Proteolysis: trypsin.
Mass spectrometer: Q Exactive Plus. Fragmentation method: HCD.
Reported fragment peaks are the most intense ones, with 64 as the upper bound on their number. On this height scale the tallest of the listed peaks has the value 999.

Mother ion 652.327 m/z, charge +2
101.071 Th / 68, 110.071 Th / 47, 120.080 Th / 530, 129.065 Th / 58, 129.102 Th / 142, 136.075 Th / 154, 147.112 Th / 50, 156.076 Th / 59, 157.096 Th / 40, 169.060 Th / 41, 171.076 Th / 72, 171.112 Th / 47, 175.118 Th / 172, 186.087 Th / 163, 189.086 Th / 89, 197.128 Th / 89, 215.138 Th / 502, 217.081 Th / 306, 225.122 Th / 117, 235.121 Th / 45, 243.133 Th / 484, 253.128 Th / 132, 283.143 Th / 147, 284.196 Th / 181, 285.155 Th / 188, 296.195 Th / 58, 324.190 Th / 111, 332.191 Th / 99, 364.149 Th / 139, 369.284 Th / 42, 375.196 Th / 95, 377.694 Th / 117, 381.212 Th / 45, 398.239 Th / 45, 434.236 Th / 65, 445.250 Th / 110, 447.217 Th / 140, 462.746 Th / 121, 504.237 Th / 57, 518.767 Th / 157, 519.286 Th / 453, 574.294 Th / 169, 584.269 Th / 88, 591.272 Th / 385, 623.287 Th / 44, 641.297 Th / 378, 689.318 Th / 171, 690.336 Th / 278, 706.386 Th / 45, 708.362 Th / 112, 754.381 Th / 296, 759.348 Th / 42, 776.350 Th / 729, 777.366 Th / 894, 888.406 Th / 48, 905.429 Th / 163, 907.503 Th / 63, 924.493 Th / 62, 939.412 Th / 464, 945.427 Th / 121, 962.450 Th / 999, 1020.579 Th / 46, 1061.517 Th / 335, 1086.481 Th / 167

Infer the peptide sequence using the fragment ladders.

The 2+ precursor at m/z 652.327 corresponds to a neutral mass of 1302.639 Da.

y series, C-terminal end first, starting from the mass of water plus a proton (19.018):
y1 175.118: +156.100 = R
y3 375.196: +200.078 = perhaps A + E, or C + P (order unknown)
y4 504.237: +129.041 = E
y5 591.272: +87.035 = S
y6 690.336: +99.064 = V
y7 777.366: +87.030 = S
y8 905.429: +128.063 = Q
y9 962.450: +57.021 = G
y10 1061.517: +99.067 = V
The whole peptide (MH+) lies 242.13 above the last y ion, matching perhaps E + L/I, or K + N (order unknown)

What the steps support is (242.13 Da)VGQSVSE(200.078 Da)R; they leave the rest open.

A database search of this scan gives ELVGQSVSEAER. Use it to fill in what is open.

Gap 242.13 -> EL (242.127)
Gap 200.078 -> AE (200.080)
Whole peptide: calculated 1302.642 Da, measured 1302.639.

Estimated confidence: almost certain
Fragment ions: [(101.071, "imm Q"), (129.102, "int VG-CO"), (157.096, "int VG"), (175.118, "y1"), (186.087, "int GQ"), (189.086, "int SE-CO"), (215.138, "a2"), (217.081, "int SE"), (225.122, "b2-H2O"), (243.133, "b2"), (285.155, "int VGQ"), (324.190, "b3-H2O"), (375.196, "y3"), (381.212, "b4-H2O"), (398.239, "int LVGQ"), (504.237, "y4"), (591.272, "y5"), (690.336, "y6"), (777.366, "y7"), (888.406, "y8-NH3"), (905.429, "y8"), (945.427, "y9-NH3"), (962.450, "y9"), (1061.517, "y10")]